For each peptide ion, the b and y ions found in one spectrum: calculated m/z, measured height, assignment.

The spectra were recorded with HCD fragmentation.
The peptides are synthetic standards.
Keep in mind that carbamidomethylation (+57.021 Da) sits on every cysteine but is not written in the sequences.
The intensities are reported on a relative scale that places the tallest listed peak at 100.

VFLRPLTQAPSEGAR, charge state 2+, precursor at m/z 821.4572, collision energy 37
175.119 33 y1
246.156 5 y2
247.144 39 b2
303.178 35 y3
360.228 3 b3
432.220 3 y4
513.808 2 b9^2
516.329 31 b4
563.796 7 y11^2
616.305 21 y6
641.847 6 y12^2
687.342 13 y7
698.389 6 y13^2
726.466 2 b6
771.923 3 y14^2
815.401 11 y8
827.514 5 b7
916.448 19 y9
955.572 10 b8
1026.609 27 b9
1029.532 8 y10
1126.585 100 y11
1210.694 4 b11
1339.737 10 b12
1396.758 3 b13
1467.795 3 b14

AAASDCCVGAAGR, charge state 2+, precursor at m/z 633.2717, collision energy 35
143.081 59 b2
175.119 13 y1
214.119 27 b3
232.140 16 y2
301.151 7 b4
303.178 24 y3
374.215 13 y4
416.178 7 b5
425.687 14 y8^2
431.236 100 y5
483.200 5 y9^2
526.716 5 y10^2
530.305 40 y6
562.235 6 y11^2
690.335 52 y7
850.366 54 y8
965.393 46 y9
1052.425 61 y10
1123.462 23 y11

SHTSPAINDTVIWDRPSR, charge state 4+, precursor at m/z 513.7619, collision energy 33
175.119 9 y1
225.098 25 b2
255.619 5 b5^2
258.156 16 y4^2
326.146 12 b3
359.204 10 y3
408.709 15 y6^2
413.178 29 b4
465.251 30 y7^2
510.231 4 b5
514.785 29 y8^2
515.305 23 y4
565.309 50 y9^2
581.268 76 b6
622.823 100 y10^2
679.844 90 y11^2
694.352 10 b7
736.386 11 y12^2
816.411 3 y6
929.495 3 y7

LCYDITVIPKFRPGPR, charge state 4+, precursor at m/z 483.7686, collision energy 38
175.119 9 y1
272.172 2 y2
274.122 13 b2
318.859 3 y8^3
365.211 4 y6^2
426.246 13 y4
429.259 7 y7^2
437.185 1 b3
477.785 100 y8^2
534.327 28 y9^2
552.212 8 b4
582.347 1 y5
583.861 24 y10^2
634.385 49 y11^2
665.296 1 b5
690.927 20 y12^2
729.415 2 y6
748.441 20 y13^2
829.972 2 y14^2
857.510 2 y7
954.563 10 y8
1067.647 1 y9

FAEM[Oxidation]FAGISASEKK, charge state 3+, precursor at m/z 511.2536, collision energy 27
147.113 5 y1
219.113 33 b2
246.145 1 y4^2
275.208 14 y2
281.663 3 y5^2
325.179 31 y6^2
381.721 6 y7^2
404.250 3 y3
410.232 9 y8^2
445.751 7 y9^2
491.282 23 y4
495.191 15 b4
519.285 13 y10^2
562.320 25 y5
592.803 27 y11^2
642.259 16 b5
649.352 100 y6
657.324 78 y12^2
692.842 68 y13^2
713.296 7 b6
762.436 7 y7
770.318 37 b7
819.457 41 y8
883.402 5 b8
890.494 12 y9
970.434 1 b9
1037.563 11 y10

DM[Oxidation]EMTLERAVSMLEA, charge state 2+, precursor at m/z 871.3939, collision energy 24
219.098 36 y2
263.070 25 b2
332.182 69 y3
392.112 29 b3
463.222 16 y4
523.153 20 b4
550.254 57 y5
596.770 21 b10^2
624.200 14 b5
640.286 60 b11^2
762.349 74 b13^2
1192.534 100 b10
1219.635 19 y11
1279.566 37 b11

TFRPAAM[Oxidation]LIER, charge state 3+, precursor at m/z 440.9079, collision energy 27
175.119 23 y1
203.116 2 b3^2
209.126 3 y3^2
249.123 4 b2
251.642 1 b4^2
265.668 4 y4^2
287.161 7 b5^2
304.162 36 y2
322.679 18 b6^2
339.186 6 y5^2
374.705 1 y6^2
396.197 37 b7^2
405.224 14 b3
417.246 85 y3
452.739 5 b8^2
458.750 7 y8^2
530.330 100 y4
536.800 64 y9^2
573.314 26 b5
610.334 59 y10^2
644.352 93 b6
677.365 14 y5
748.402 3 y6
791.387 29 b7
904.471 8 b8
916.492 3 y8

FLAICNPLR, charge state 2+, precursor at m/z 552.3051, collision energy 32
175.119 11 y1
261.160 35 b2
288.203 3 y2
330.168 2 y5^2
332.197 17 b3
385.256 7 y3
499.299 8 y4
659.329 42 y5
772.413 32 y6
843.451 100 y7
956.535 5 y8

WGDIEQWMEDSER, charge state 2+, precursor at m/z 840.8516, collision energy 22
175.119 14 y1
244.108 12 b2
304.162 6 y2
359.135 54 b3
391.194 24 y3
472.219 29 b4
506.221 33 y4
540.724 2 y8^2
601.262 39 b5
605.246 1 y9^2
635.263 48 y5
661.788 4 y10^2
719.301 4 y11^2
729.320 36 b6
747.812 5 y12^2
766.304 88 y6
915.400 27 b7
952.383 100 y7
1046.440 12 b8
1080.442 67 y8
1175.483 10 b9
1209.484 79 y9
1290.510 10 b10
1322.568 13 y10
1377.542 2 b11
1437.595 11 y11
1494.617 11 y12
1506.584 1 b12